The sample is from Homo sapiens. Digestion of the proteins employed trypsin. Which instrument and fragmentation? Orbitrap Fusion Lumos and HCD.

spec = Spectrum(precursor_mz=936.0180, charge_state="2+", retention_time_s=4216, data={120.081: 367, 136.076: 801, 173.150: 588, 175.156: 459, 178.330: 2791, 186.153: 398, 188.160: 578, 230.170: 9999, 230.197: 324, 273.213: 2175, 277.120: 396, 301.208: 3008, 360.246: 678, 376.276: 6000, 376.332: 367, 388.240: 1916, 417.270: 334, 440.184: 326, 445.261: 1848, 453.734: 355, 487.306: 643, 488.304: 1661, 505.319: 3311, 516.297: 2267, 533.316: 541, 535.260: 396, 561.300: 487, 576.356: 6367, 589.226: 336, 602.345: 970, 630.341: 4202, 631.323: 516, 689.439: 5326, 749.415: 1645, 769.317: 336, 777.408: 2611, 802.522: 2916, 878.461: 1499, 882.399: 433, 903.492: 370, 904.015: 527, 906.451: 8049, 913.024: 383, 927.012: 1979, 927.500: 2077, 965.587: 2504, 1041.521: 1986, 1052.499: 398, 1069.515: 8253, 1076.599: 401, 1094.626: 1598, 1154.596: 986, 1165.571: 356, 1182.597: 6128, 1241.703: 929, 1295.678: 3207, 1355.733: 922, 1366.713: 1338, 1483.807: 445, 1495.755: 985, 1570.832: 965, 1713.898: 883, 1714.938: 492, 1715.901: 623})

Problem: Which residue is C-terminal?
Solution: Lysine, i.e. K.

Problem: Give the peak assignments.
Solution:
* 120.081 = Imm-F
* 136.076 = Imm-Y
* 230.170 = whole tag
* 273.213 = a(1)
* 277.120 = internal FE
* 301.208 = b(1)
* 360.246 = a(2)
* 376.276 = y(1)
* 388.240 = b(2)
* 417.270 = a(3)
* 440.184 = internal FEY
* 445.261 = b(3)
* 487.306 = y(2)-H2O
* 488.304 = a(4)
* 505.319 = y(2)
* 516.297 = b(4)
* 576.356 = y(3)
* 602.345 = a(5)
* 630.341 = b(5)
* 689.439 = y(4)
* 749.415 = a(6)
* 777.408 = b(6)
* 802.522 = y(5)
* 878.461 = a(7)
* 906.451 = b(7)
* 927.012 = precursor-H2O^2+
* 927.500 = precursor-NH3^2+
* 965.587 = y(6)
* 1041.521 = a(8)
* 1069.515 = b(8)
* 1094.626 = y(7)
* 1154.596 = a(9)
* 1165.571 = b(9)-NH3
* 1182.597 = b(9)
* 1241.703 = y(8)
* 1295.678 = b(10)
* 1355.733 = y(9)
* 1366.713 = b(11)
* 1483.807 = y(11)
* 1495.755 = b(12)
* 1570.832 = y(12)

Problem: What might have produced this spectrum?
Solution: (tmt)-ASGANFEYIIAEK(tmt)
Estimated probability: 99%

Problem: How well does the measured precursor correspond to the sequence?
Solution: Compared with the calculated m/z (936.0194), the error amounts to -1.5 ppm.